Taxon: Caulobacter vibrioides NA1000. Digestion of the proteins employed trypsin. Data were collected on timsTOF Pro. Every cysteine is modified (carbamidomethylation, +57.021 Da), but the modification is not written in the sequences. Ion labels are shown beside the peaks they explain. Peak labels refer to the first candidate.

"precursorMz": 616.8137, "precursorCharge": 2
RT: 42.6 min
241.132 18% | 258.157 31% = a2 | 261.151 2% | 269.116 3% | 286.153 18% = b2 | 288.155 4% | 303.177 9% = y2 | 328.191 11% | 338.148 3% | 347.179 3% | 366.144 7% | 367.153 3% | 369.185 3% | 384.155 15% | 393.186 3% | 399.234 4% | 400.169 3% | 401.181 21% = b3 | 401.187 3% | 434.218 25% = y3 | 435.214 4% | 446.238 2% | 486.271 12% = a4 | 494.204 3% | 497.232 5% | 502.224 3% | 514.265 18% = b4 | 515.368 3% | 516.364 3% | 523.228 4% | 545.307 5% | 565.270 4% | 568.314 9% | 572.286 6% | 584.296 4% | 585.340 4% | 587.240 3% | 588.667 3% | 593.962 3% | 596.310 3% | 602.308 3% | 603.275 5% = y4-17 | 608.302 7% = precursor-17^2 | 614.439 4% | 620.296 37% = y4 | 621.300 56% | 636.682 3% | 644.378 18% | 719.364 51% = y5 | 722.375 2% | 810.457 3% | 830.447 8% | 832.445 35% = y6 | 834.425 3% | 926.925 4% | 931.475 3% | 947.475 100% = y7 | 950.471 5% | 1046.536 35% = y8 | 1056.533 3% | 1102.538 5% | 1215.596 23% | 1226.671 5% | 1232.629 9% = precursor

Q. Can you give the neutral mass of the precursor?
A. With 1.00728 as the proton mass, (m/z − 1.00728) × 2 = 1231.613 Da.

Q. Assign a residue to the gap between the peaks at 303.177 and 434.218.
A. Peak-to-peak difference 131.041; matches methionine (M), residue mass 131.040.

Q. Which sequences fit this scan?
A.
  WVDLVWMQR (very strong, 99%)

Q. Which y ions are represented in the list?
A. y2, y3, y4, y5, y6, y7 and y8.

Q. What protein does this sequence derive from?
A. Phosphinothricin N-acetyltransferase (CCNA_00984, A0A0H3C6W1), residues 155 to 163.

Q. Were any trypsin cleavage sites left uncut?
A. Zero.

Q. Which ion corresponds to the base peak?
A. The signal at m/z 947.475 corresponds to y7, namely the last 7 residues (DLVWMQR), charge 1+.